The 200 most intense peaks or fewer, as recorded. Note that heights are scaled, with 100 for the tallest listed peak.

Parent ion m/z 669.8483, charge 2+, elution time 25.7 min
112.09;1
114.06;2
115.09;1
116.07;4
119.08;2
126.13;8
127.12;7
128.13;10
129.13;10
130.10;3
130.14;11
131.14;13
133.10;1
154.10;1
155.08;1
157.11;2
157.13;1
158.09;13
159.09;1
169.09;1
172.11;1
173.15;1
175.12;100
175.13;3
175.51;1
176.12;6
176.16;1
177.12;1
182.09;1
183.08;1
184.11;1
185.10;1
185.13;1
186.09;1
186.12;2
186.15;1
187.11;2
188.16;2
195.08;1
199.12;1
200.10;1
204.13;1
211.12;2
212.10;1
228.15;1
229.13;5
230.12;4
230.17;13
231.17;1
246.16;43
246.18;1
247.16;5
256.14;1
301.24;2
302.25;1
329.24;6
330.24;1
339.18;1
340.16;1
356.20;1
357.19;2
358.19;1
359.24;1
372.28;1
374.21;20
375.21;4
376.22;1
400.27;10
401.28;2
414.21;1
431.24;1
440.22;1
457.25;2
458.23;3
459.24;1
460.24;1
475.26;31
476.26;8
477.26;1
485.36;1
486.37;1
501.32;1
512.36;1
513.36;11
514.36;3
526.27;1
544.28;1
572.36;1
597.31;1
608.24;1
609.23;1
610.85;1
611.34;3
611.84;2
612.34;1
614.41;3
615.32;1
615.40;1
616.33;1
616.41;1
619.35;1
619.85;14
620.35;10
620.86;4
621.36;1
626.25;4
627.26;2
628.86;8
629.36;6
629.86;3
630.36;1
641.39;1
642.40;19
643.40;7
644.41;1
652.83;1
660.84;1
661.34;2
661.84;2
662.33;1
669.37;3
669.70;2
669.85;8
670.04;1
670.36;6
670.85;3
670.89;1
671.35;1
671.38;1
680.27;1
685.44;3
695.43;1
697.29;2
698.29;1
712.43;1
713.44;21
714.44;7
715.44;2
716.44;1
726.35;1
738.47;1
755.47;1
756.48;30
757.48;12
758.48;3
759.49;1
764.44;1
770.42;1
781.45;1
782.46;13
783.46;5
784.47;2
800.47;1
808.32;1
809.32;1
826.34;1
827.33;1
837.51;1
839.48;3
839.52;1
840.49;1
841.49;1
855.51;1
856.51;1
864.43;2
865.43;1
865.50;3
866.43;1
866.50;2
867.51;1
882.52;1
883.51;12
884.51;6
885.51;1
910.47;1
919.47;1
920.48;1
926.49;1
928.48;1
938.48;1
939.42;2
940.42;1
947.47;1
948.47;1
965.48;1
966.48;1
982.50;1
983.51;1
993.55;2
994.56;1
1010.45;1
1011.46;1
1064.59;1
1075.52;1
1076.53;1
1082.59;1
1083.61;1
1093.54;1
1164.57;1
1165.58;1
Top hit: (+229.16)-VALEAC(+47.98)TQAR - very likely, 90%
Modified residues: a TMT 6/10/11-plex tag on the N-terminus and trioxidation on C6; Theoretical neutral mass: 1337.6812 Da; Share of listed intensity explained: 66%; Bonds covered: 9 of 9; Observed mass: 1337.682 Da
Ions assigned: y1 = 175.12; y2 = 246.16; y4 = 475.26; b5 = 713.44; y3 = 374.21; b4 = 642.40; reporter = 131.14; y1-NH3 = 158.09; intact tag = 230.17; b3 = 513.36; reporter = 130.14; reporter = 128.13; reporter = 129.13; b2 = 400.27; y4 iso1 = 476.26; reporter = 126.13; b5 iso1 = 714.44; reporter = 127.12; b4 iso1 = 643.40; y1 iso1 = 176.12; b1 = 329.24; y2-NH3 = 229.13; y2 iso1 = 247.16; y5 = 626.25; y3 iso1 = 375.21; y4-NH3 = 458.23; b3 iso1 = 514.36; a4 = 614.41; a5 = 685.44; y3-NH3 = 357.19; a1 = 301.24; y6 = 697.29; b6 = 864.43; p-NH3++ = 661.34; b2 iso1 = 401.28; y4-H2O = 457.25; b5 iso2 = 715.44; y1-H2O = 157.11; y5 iso1 = 627.26; y8 = 939.42; p-NH3++ iso1 = 661.84; b4 iso2 = 644.41; y9 = 1010.45; a3 = 485.36; b7 = 965.48; b7-H2O = 947.47; internal QA-CO = 172.11; a4 iso1 = 615.40; intact tag iso1 = 231.17; y1-NH3 iso1 = 159.09; b1 iso1 = 330.24; y5-NH3 = 609.23; y4-NH3 iso1 = 459.24; y7-H2O = 808.32; y4 iso2 = 477.26; immonium R-NH3 = 112.09; internal QA = 200.10; a2 = 372.28; y3-H2O = 356.20; b6 iso1 = 865.43; y8 iso1 = 940.42; b9 = 1164.57; a1 iso1 = 302.25; y7 = 826.34; b8-H2O = 1075.52; y6-NH3 = 680.27; p-H2O++ = 660.84; b9 iso1 = 1165.58; y6 iso1 = 698.29; y9 iso1 = 1011.46; y7 iso1 = 827.33; y3 iso2 = 376.22; b7-H2O iso1 = 948.47; b7 iso1 = 966.48; internal AL = 185.13; b6 iso2 = 866.43; y2-H2O = 228.15; b8 = 1093.54; b8-H2O iso1 = 1076.53; internal AL-CO = 157.13; y1 iso2 = 177.12; a4 iso2 = 616.41; b5-H2O = 695.43; a3 iso1 = 486.37; y4-NH3 iso2 = 460.24; y5-H2O = 608.24; y7-H2O iso1 = 809.32; b5 iso3 = 716.44; y3-NH3 iso1 = 358.19

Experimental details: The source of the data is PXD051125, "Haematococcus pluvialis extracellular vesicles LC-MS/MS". Sample details: organism: Haematococcus pluvialis; material: extracellular vesicles from culture medium; treatment: high light (350 µmol/m2/s) and sodium acetate (45 mM) stress; extract: exosome protein extraction kit, tryptic peptides; method: TMT labelling, HPLC fractionation, LC-MS/MS. Digest: trypsin.